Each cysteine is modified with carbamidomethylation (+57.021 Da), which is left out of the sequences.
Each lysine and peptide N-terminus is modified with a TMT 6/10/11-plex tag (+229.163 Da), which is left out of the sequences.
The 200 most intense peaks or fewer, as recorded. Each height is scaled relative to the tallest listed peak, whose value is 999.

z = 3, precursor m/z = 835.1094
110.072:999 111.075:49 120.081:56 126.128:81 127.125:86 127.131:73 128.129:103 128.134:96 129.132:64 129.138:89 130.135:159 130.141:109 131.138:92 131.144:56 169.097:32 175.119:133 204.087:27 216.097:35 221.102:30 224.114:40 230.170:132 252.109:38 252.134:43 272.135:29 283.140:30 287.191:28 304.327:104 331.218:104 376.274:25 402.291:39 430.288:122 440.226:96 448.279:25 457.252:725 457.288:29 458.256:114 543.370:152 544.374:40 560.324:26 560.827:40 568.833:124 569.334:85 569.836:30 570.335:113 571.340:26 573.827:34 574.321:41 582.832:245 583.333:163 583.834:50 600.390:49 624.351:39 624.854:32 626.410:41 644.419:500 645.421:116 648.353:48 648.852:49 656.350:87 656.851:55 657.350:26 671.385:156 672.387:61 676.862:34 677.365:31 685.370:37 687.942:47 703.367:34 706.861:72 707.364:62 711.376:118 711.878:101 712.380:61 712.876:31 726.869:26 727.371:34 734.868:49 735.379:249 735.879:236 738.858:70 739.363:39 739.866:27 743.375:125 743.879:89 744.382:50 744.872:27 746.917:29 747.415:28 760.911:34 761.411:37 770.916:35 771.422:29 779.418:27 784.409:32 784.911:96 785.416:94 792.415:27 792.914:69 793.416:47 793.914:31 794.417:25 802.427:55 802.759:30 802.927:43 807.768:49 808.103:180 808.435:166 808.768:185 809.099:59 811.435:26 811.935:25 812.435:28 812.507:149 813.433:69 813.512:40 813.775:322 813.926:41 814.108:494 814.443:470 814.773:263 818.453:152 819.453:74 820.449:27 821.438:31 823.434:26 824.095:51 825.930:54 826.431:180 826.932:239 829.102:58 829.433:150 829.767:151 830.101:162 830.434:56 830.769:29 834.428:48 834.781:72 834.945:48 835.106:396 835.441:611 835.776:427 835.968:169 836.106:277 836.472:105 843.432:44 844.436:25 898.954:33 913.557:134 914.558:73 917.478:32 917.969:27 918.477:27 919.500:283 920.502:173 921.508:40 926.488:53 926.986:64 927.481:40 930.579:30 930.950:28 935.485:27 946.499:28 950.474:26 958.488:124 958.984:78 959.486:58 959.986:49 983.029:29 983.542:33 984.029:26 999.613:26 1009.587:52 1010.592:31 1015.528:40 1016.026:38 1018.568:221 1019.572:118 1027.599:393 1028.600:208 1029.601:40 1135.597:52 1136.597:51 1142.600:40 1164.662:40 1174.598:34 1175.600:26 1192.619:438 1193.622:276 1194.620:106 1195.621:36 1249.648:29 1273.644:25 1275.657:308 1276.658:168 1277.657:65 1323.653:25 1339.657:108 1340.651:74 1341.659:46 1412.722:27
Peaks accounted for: 175.12 (y1+ +R), 457.25 (y4+ +PAN), 570.34 (y5+ +I), 671.39 (y6+ +T), 818.45 (y7+ +F), 919.50 (y8+ +T), 1018.57 (y9+ +V), 331.22 (b1+ +T), 430.29 (b2+ +V), 543.37 (b3+ +L), 644.42 (b4+ +T), 812.51 (b6+ +PA), 913.56 (b7+ +T), 1027.60 (b8+ +N), 1164.66 (b9+ +H), 582.83 (b9++), 656.35 (b10++ +M(+15.99)), 272.14 (y2-NH3+), 440.23 (y4-NH3+), 626.41 (b4-H2O+), 1009.59 (b8-H2O+), 573.83 (b9-H2O++), 574.32 (b9-NH3++), 402.29 (a2+), 169.10 (int(PA)), 216.10 (int(TN)), 224.11 (int(NH-CO)), 252.11 (int(NH)), 283.14 (int(PAN)), 110.07 (imm(H)), 120.08 (imm(F)), 230.17 (tag ion), 126.13 (tag reporter), 127.13 (tag reporter), 127.13 (tag reporter), 128.13 (tag reporter), 128.13 (tag reporter), 129.13 (tag reporter), 129.14 (tag reporter), 130.14 (tag reporter), 130.14 (tag reporter), 131.14 (tag reporter), 131.14 (tag reporter), 111.08 (imm(H) iso1), 458.26 (y4+ iso1), 544.37 (b3+ iso1), 571.34 (y5+ iso1), 583.33 (b9++ iso1), 583.83 (b9++ iso2), 645.42 (b4+ iso1), 656.85 (b10++ iso1), 657.35 (b10++ iso2), 672.39 (y6+ iso1), 813.51 (b6+ iso1), 819.45 (y7+ iso1), 914.56 (b7+ iso1), 920.50 (y8+ iso1), 921.51 (y8+ iso2), 1010.59 (b8-H2O+ iso1), 1019.57 (y9+ iso1), 1028.60 (b8+ iso1), 1029.60 (b8+ iso2)
Suggested sequence: TVLTPATNHM(+15.99)GNVTFTIPANR at M+3
Conf.: medium
Also possible: TVLTPATNHM(+15.99)GN(+0.98)VTFTIPANR at M+2, very low
Protein: Complement C3 (C3, P01024)

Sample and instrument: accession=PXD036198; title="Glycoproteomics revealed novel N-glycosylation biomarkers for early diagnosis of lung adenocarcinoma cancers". The material is from Homo sapiens. Conditions of this sample: material: blood plasma; extract: HILIC-enriched N-glycopeptides, deglycosylated with PNGase F; mixed groups: stage I lung adenocarcinoma and healthy controls. The proteins underwent trypsin digestion. Instrument: Q Exactive HF (fragmentation by HCD).